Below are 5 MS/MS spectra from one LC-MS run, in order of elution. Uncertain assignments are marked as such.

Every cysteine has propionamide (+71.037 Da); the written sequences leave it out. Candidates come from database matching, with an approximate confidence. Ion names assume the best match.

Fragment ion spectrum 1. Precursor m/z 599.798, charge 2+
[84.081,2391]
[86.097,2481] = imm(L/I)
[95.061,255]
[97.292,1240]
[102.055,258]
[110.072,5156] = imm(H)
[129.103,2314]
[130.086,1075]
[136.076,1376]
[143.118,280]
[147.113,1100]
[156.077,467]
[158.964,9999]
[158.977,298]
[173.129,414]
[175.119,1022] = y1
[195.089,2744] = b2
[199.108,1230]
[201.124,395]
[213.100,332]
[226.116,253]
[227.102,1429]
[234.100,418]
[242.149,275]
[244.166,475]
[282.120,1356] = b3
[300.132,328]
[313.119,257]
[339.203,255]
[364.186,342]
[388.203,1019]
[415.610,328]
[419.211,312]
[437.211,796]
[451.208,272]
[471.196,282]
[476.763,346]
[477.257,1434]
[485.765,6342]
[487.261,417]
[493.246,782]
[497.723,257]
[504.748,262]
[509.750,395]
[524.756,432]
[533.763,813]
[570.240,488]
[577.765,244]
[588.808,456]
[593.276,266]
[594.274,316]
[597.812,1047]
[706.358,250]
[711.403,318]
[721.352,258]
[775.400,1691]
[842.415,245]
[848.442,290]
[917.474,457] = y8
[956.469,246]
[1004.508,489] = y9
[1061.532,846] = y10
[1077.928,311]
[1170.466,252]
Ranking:
- HGSSDISSPRR (0.80)
- something unlisted (0.20)
Observed mass: 1197.581 Da

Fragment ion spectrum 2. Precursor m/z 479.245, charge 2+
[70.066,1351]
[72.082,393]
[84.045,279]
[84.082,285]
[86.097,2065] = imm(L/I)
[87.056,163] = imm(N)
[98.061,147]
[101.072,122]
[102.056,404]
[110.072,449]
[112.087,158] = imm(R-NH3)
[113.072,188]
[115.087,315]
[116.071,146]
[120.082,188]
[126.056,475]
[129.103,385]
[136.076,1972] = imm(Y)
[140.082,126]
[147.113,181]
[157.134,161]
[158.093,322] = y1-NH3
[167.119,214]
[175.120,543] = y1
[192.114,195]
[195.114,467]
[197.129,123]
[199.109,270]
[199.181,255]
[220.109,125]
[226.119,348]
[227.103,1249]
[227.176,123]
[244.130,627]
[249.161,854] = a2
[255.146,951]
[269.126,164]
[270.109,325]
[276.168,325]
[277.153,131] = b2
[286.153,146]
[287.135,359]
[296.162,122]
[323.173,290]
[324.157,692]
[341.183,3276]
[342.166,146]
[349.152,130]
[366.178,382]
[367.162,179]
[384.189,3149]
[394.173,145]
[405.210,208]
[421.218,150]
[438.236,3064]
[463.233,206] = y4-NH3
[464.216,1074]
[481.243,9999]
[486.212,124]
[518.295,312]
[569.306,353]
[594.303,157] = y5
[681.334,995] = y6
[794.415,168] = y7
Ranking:
- YLSNAYAR (0.60)
- something unlisted (0.40)
Observed mass: 956.475 Da

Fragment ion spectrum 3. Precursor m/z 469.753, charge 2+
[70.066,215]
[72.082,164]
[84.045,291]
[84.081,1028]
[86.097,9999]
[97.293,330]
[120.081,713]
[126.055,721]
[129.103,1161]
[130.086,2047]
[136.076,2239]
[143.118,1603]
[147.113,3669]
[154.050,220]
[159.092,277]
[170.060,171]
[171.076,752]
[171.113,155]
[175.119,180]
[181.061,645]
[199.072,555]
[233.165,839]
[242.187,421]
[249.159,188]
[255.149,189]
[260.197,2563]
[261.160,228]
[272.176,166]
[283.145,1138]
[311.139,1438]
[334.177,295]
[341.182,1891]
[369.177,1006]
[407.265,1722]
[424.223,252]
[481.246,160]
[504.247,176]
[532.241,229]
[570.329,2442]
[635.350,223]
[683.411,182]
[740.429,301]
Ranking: no confident match
Observed mass: 937.491 Da

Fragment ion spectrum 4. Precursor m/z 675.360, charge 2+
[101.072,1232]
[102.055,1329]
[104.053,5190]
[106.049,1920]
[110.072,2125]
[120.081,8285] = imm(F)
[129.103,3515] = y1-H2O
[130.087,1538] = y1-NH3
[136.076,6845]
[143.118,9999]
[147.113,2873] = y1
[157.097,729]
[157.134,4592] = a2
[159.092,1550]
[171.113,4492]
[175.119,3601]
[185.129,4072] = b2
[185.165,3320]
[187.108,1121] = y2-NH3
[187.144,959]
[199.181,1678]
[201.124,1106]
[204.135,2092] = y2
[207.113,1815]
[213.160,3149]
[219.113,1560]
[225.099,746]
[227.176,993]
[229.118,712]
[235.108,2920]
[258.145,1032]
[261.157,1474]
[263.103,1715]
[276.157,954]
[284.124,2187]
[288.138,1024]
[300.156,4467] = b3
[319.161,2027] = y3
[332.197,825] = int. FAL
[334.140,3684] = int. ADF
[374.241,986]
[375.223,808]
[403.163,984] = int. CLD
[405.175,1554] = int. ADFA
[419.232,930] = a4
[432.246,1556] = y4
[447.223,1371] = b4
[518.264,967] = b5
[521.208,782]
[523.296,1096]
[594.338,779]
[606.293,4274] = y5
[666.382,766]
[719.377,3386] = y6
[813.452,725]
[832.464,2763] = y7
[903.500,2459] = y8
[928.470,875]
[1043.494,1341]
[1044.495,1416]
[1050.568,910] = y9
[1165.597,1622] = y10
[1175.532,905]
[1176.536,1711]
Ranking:
- LADFALLCLDGK (0.99)
Modifications: only the fixed ones
Observed mass: 1348.705 Da

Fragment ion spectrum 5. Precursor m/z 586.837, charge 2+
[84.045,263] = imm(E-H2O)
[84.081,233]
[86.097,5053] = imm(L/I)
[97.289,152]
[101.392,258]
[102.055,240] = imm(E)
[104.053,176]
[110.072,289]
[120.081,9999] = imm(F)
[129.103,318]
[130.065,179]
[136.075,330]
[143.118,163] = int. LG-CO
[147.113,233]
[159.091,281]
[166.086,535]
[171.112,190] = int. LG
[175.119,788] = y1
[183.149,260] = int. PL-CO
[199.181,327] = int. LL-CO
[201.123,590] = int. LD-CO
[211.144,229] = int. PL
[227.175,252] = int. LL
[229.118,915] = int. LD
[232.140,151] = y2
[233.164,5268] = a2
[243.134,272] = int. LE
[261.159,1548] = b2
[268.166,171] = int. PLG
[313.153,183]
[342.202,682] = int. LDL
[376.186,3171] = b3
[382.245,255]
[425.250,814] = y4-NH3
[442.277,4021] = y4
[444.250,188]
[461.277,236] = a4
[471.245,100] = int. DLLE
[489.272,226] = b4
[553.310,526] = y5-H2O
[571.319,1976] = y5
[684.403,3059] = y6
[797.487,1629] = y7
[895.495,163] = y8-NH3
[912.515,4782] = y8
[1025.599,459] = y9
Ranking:
- FLDLLEPLGR (0.99)
Modifications: none
Observed mass: 1171.659 Da

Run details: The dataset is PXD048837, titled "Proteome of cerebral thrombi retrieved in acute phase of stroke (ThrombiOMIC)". The sample originates from Homo sapiens. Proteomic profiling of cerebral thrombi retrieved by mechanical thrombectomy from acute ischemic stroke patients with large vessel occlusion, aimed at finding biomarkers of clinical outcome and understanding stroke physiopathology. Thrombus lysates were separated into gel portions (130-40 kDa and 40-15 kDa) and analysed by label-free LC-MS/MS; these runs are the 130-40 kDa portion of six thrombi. The sample: material: cerebral thrombus; clinical group: acute ischemic stroke with large vessel occlusion; treatment: mechanical thrombectomy; extract: gel portion 130-40 kDa, in-gel tryptic digest. Digest: trypsin. Fragment spectra were generated by HCD and measured on Q Exactive.